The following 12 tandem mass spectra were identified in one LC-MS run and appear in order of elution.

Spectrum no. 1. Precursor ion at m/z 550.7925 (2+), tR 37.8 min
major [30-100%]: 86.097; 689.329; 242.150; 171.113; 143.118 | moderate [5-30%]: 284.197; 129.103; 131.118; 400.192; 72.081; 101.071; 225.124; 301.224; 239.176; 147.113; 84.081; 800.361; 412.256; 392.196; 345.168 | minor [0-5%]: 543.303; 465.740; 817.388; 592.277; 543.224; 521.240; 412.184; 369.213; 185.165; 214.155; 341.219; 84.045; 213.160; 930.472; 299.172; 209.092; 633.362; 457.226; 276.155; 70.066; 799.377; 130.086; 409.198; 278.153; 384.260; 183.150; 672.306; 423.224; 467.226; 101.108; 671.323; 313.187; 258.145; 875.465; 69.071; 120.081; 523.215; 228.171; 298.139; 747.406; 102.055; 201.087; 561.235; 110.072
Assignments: 147.113 is y1, 278.153 is y2, 392.196 is y3, 521.240 is y4, 592.277 is y5, 689.329 is y6, 345.168 is y6++, 817.388 is y7, 409.198 is y7++, 930.472 is y8, 465.740 is y8++, 171.113 is b2, 284.197 is b3, 412.256 is b4, 129.103 is y1-H2O, 130.086 is y1-NH3, 671.323 is y6-H2O, 672.306 is y6-NH3, 799.377 is y7-H2O, 800.361 is y7-NH3, 400.192 is y7-H2O++, 457.226 is y8-NH3++, 143.118 is a2, 384.260 is a4, 185.165 is int VI-CO, 201.087 is int AE, 213.160 is int VI, 214.155 is int IQ-CO, 242.150 is int IQ, 298.139 is int PAE, 341.219 is int VIQ, 412.184 is int PAEN, 543.224 is int PAENM, 70.066 is immonium P, 72.081 is immonium V, 84.045 is immonium E-H2O, 84.081 is immonium K-NH3, 86.097 is immonium L/I, 101.071 is immonium Q, 101.108 is immonium K, 102.055 is immonium E
Sequence: AVIQPAENMK
Est. probability: 99%

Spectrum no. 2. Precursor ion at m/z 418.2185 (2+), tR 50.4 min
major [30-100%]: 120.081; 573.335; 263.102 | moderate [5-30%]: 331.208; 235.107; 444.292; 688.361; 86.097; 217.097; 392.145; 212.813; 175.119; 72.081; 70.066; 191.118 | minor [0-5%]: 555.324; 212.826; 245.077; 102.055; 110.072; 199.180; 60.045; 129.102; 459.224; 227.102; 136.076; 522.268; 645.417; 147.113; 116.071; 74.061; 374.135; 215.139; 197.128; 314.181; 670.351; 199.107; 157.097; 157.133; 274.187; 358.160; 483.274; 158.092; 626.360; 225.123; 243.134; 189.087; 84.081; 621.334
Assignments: 175.119 is y1, 274.187 is y2, 331.208 is y3, 444.292 is y4, 573.335 is y5, 688.361 is y6, 263.102 is b2, 392.145 is b3, 158.092 is y1-NH3, 314.181 is y3-NH3, 555.324 is y5-H2O, 670.351 is y6-H2O, 374.135 is b3-H2O, 235.107 is a2, 129.102 is int GV-CO, 157.097 is int GV, 215.139 is int EL-CO, 225.123 is int EL-H2O, 243.134 is int EL, 245.077 is int DE, 358.160 is int DEL, 72.081 is immonium V, 86.097 is immonium L/I, 102.055 is immonium E, 120.081 is immonium F
Sequence: FDELGVR
Est. probability: 99%

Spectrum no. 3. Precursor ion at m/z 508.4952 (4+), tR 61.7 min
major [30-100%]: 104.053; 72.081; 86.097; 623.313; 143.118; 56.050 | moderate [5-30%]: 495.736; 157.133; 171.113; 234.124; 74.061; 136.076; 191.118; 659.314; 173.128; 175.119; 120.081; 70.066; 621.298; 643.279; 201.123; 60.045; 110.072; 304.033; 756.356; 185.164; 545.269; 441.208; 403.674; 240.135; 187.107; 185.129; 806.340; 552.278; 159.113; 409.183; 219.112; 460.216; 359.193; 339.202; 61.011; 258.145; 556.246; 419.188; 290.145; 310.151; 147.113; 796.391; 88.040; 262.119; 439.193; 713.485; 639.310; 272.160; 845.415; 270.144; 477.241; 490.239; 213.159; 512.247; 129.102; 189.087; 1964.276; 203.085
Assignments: 175.119 is y1, 290.145 is y2, 419.188 is y3, 556.246 is y4, 643.279 is y5, 806.340 is y6, 403.674 is y6++, 460.216 is y7++, 495.736 is y8++, 545.269 is y9++, 639.310 is y11++, 310.151 is b3, 439.193 is b4, 552.278 is b5, 623.313 is b6, 512.247 is b10-H2O++, 74.061 is a1, 143.118 is int VA-CO, 157.133 is int LA-CO, 171.113 is int VA, 173.128 is int TV-CO, 185.129 is int LA, 189.087 is int ST, 201.123 is int TV, 203.085 is int AM, 272.160 is int TVA, 359.193 is int STVA, 60.045 is immonium S, 72.081 is immonium V, 86.097 is immonium L/I, 88.040 is immonium D, 104.053 is immonium M, 110.072 is immonium H, 136.076 is immonium Y
Sequence: TAHELAMSTVAIYSHEDR
Est. probability: 99%

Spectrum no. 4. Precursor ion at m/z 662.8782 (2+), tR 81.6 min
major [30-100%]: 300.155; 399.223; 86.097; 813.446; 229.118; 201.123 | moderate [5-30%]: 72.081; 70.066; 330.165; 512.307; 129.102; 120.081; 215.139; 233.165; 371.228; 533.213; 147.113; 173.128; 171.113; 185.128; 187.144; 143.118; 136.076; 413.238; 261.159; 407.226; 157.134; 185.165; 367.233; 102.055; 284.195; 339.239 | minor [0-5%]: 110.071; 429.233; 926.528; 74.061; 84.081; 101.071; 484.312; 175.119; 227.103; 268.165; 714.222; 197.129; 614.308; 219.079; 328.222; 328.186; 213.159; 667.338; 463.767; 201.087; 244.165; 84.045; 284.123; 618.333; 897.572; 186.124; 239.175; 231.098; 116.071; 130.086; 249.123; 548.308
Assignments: 147.113 is y1, 813.446 is y7, 407.226 is y7++, 926.528 is y8, 463.767 is y8++, 229.118 is b2, 300.155 is b3, 399.223 is b4, 512.307 is b5, 129.102 is y1-H2O, 130.086 is y1-NH3, 371.228 is y3-NH3, 201.123 is a2, 484.312 is a5, 143.118 is int AV-CO, 157.134 is int LA-CO, 171.113 is int AV, 185.128 is int LA, 185.165 is int VI-CO, 201.087 is int AE, 213.159 is int VI, 284.195 is int LAV, 667.338 is int PAEQQL, 70.066 is immonium P, 72.081 is immonium V, 84.045 is immonium E-H2O, 84.081 is immonium K-NH3, 86.097 is immonium L/I, 101.071 is immonium Q, 102.055 is immonium E
Sequence: DLAVIPAEQQLK
Est. probability: 90%

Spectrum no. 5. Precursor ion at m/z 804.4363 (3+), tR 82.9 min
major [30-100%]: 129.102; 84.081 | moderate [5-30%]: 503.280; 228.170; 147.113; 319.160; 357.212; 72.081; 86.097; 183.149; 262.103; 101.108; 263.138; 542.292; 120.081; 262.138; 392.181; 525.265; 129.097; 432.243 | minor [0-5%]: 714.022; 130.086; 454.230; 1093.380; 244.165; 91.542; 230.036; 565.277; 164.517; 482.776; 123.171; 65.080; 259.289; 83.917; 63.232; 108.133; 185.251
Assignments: 147.113 is y1, 262.138 is y2, 319.160 is y3, 432.243 is y4, 503.280 is y5, 228.170 is b2, 357.212 is b3, 542.292 is b5, 129.102 is y1-H2O, 130.086 is y1-NH3, 454.230 is b4-NH3, 525.265 is b5-NH3, 263.138 is b5-NH3++, 101.108 is a1, 72.081 is immonium V, 84.081 is immonium K-NH3, 86.097 is immonium L/I, 120.081 is immonium F
Sequence: KVENAGIAFIGPRPETIDALGDK
Est. probability: 90%

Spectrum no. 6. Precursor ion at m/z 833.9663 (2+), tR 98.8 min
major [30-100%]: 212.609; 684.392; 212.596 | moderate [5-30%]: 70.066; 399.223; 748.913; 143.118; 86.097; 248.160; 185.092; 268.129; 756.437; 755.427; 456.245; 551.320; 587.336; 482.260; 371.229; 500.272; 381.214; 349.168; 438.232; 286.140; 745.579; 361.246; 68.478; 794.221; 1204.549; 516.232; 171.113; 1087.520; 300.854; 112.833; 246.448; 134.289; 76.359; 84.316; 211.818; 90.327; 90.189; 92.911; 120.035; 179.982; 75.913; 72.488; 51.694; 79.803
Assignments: 248.160 is y2, 361.246 is y3, 587.336 is y5, 684.392 is y6, 755.427 is y7, 748.913 is y14++, 171.113 is b2, 456.245 is b5, 438.232 is b5-H2O, 551.320 is b6-H2O, 143.118 is a2, 268.129 is int PST-H2O, 286.140 is int PST, 399.223 is int IPST, 500.272 is int PSTLT, 70.066 is immonium P, 86.097 is immonium L/I
Sequence: GIPSTLTEIAPPEITK
Est. probability: 90%

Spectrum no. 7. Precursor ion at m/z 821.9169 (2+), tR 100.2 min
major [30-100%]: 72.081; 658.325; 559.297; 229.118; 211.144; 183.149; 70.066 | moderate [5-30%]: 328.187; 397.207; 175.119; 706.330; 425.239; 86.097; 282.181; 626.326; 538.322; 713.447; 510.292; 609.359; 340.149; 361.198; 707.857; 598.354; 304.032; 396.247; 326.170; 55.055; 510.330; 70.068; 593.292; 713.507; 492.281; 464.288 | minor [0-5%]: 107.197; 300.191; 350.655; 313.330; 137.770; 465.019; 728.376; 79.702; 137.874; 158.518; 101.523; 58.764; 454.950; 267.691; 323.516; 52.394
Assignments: 175.119 is y1, 361.198 is y2, 559.297 is y4, 706.330 is y5, 658.325 is y11++, 707.857 is y12++, 229.118 is b2, 328.187 is b3, 425.239 is b4, 538.322 is b5, 609.359 is b6, 626.326 is y11-CH4SO++, 300.191 is a3, 510.330 is a5, 183.149 is int PL-CO, 211.144 is int PL, 282.181 is int PLA, 397.207 is int PLAD, 70.066 is immonium P, 72.081 is immonium V, 86.097 is immonium L/I
Sequence: LDVPLADNVM[Oxidation]PTWR
Est. probability: 99%

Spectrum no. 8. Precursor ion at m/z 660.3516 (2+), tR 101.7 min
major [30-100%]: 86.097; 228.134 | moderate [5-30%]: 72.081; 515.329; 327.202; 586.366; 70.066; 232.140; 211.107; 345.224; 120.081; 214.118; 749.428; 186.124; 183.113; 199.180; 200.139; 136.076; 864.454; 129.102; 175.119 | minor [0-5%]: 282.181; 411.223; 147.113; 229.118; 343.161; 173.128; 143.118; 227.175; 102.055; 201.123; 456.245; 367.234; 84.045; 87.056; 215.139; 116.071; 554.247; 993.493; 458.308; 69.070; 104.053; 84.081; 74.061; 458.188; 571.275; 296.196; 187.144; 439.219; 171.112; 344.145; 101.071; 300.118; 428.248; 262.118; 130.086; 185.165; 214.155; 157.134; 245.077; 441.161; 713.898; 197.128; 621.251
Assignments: 175.119 is y1, 232.140 is y2, 345.224 is y3, 458.308 is y4, 515.329 is y5, 586.366 is y6, 749.428 is y7, 864.454 is y8, 993.493 is y9, 228.134 is b2, 327.202 is b3, 456.245 is b4, 571.275 is b5, 211.107 is b2-NH3, 439.219 is b4-NH3, 554.247 is b5-NH3, 200.139 is a2, 428.248 is a4, 143.118 is int GL-CO, 171.112 is int GL, 186.124 is int NV-CO, 199.180 is int LL-CO, 201.123 is int VE-CO, 214.118 is int NV, 227.175 is int LL, 229.118 is int VE, 245.077 is int ED, 343.161 is int NVE, 344.145 is int VED, 458.188 is int NVED, 72.081 is immonium V, 84.045 is immonium E-H2O, 86.097 is immonium L/I, 87.056 is immonium N, 102.055 is immonium E, 136.076 is immonium Y
Sequence: INVEDYAGLLGR
Est. probability: 99%

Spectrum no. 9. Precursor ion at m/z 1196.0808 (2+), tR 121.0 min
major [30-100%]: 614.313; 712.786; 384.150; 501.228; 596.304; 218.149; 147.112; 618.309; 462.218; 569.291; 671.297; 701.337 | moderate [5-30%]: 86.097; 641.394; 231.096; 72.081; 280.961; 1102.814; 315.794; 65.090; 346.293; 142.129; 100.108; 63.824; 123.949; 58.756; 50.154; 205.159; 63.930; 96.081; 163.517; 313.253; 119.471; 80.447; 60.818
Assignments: 147.112 is y1, 218.149 is y2, 462.218 is y4, 618.309 is y6, 501.228 is b6, 614.313 is b7, 596.304 is b7-H2O, 72.081 is immonium V, 86.097 is immonium L/I
Sequence: GDVTGALSTILTDPPYGDGVDEAK
Est. probability: 90%

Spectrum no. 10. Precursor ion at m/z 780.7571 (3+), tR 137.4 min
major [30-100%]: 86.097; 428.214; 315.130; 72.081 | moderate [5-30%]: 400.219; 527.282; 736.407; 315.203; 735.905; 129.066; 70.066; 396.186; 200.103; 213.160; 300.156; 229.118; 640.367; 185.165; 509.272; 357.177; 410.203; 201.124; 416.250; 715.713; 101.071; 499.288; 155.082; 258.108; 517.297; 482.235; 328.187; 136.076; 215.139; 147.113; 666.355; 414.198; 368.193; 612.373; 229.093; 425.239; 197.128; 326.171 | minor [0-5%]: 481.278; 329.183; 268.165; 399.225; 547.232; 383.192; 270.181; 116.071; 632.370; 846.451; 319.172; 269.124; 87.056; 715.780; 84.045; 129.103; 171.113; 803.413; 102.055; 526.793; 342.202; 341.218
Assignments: 319.172 is y3, 482.235 is y4, 666.355 is y6, 803.413 is y7, 735.905 is y14++, 129.066 is b2, 200.103 is b3, 315.130 is b4, 428.214 is b5, 527.282 is b6, 640.367 is b7, 410.203 is b5-H2O, 509.272 is b6-H2O, 101.071 is a2, 400.219 is a5, 499.288 is a6, 612.373 is a7, 155.082 is int PG, 171.113 is int GL, 185.165 is int IV-CO, 197.128 is int LT-H2O, 201.124 is int LS, 213.160 is int IV, 215.139 is int LT, 229.118 is int DI, 258.108 is int AAD, 268.165 is int PGL, 300.156 is int ADI, 328.187 is int DIV, 399.225 is int ADIV, 70.066 is immonium P, 72.081 is immonium V, 84.045 is immonium E-H2O, 86.097 is immonium L/I, 102.055 is immonium E, 136.076 is immonium Y, 736.407 is y14++ isotope
Sequence: GAADIVLTEPGLSTIVHAIYGSR
Est. probability: 99%

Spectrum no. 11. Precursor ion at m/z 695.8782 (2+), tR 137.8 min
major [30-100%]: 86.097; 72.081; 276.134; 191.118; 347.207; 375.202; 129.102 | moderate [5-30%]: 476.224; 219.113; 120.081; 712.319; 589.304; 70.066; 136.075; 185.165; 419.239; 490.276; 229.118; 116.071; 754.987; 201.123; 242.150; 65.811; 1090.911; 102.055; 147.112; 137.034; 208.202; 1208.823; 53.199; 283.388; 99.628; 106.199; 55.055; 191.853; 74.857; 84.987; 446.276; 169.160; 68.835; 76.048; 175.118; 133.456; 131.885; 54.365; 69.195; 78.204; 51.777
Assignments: 175.118 is y1, 476.224 is y3, 589.304 is y4, 219.113 is b2, 276.134 is b3, 375.202 is b4, 191.118 is a2, 347.207 is a4, 242.150 is int QL, 72.081 is immonium V, 86.097 is immonium L/I, 120.081 is immonium F
Sequence: AFGVVSQLIWDR
Est. probability: 99%

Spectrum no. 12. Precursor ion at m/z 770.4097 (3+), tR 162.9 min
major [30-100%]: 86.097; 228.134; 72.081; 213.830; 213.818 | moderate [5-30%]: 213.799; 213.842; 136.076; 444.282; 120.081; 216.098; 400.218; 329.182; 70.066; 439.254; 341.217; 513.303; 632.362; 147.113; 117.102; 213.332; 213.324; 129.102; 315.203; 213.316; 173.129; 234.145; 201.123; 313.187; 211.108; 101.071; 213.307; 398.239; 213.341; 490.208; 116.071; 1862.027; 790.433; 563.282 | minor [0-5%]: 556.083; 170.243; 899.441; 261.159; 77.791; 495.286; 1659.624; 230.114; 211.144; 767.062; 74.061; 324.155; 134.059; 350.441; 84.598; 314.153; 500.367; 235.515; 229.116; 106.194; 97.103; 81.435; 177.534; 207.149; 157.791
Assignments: 147.113 is y1, 74.061 is y1++, 234.145 is y2, 444.282 is y4, 632.362 is y6, 790.433 is y8, 216.098 is b2, 329.182 is b3, 400.218 is b4, 513.303 is b5, 129.102 is y1-H2O, 70.066 is immonium P, 72.081 is immonium V, 86.097 is immonium L/I, 101.071 is immonium Q, 136.076 is immonium Y
Sequence: TNLAISVLDSYLTQSATSPLSK
Est. probability: 90%

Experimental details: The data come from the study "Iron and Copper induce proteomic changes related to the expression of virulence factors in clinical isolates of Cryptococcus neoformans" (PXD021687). Material from Cryptococcus neoformans VNI was analysed. The sample was digested using trypsin. MS/MS acquired on Q Exactive HF.